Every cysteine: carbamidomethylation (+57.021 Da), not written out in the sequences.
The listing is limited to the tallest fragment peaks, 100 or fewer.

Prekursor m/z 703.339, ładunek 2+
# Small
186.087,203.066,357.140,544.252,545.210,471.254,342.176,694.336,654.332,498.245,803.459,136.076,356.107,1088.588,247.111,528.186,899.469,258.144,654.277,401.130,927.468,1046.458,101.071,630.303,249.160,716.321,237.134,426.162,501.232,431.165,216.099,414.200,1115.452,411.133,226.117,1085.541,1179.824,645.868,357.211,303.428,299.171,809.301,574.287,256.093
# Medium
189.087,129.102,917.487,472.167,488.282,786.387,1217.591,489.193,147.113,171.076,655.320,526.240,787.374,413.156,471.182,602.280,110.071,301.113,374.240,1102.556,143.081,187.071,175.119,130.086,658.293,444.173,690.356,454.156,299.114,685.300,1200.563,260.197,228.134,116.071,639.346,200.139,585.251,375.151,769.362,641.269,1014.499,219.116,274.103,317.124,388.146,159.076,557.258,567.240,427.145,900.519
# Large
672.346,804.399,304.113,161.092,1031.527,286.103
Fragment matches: {"y1-H2O": 129.102, "y1-NH3": 130.086, "y1": 147.113, "DA-CO internal": 159.076, "a2": 161.092, "b2-H2O": 171.076, "AN internal": 186.087, "DA internal": 187.071, "b2": 189.087, "NI-CO internal": 200.139, "SD internal": 203.066, "NI internal": 228.134, "SDA-H2O internal": 256.093, "y2": 260.197, "SDA internal": 274.103, "b3-H2O": 286.103, "ANI internal": 299.171, "DAN internal": 301.113, "b3": 304.113, "NW(ox) internal": 317.124, "NIN internal": 342.176, "b4-H2O": 357.140, "y3-NH3": 357.211, "y3": 374.240, "b4": 375.151, "SDAN internal": 388.146, "DANI internal": 414.200, "NW(ox)N internal": 431.165, "b5-H2O": 471.182, "y4-NH3": 471.254, "b5-NH3": 472.167, "y4": 488.282, "b5": 489.193, "NINW(ox) internal": 544.252, "NW(ox)NN internal": 545.210, "a6": 574.287, "b6-NH3": 585.251, "b6": 602.280, "y5": 690.356, "precursor-H2O^2": 694.336, "b7": 716.321, "y6-NH3": 787.374, "y6": 804.399, "y7": 917.487, "y8-NH3": 1014.499, "y8": 1031.527, "y9-NH3": 1085.541, "y9": 1102.556, "y10-NH3": 1200.563, "y10": 1217.591}
Candidates, best first:
* TSDANINW(ox)NNLK: strong
PTMs: oxidation on W8; Molecular formula: C59H92N18O22; Explained intensity: 60%; Backbone bonds with an ion: 10 of 11; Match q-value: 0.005; Protein: Serotransferrin (TF, Q29443); Species: Bos taurus; Order not fixed by the main ion series: T1-S2

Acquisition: The study's record names Homo sapiens and Mycobacterium tuberculosis H37Rv. Conditions of this sample: material: exhaled breath condensate; extract: total protein, trypsin digest. Proteins were proteolysed with trypsin. Acquired on Q Exactive HF-X.